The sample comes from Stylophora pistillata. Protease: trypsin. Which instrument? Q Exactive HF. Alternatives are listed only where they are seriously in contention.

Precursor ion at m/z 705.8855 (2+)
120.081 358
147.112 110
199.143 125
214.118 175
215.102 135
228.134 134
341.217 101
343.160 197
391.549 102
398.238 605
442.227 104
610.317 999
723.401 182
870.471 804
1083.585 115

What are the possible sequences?
VDLNVFLPDGPPK - 99%

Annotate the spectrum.
147.112 = y1, 341.217 = y3, 398.238 = y4, 610.317 = y6, 723.401 = y7, 870.471 = y8, 1083.585 = y10, 215.102 = b2, 442.227 = b4, 214.118 = NV internal, 228.134 = LN internal, 343.160 = DLN internal, 120.081 = imm(F)

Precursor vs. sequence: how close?
From the calculated m/z, 705.8850, an error of +0.7 ppm follows.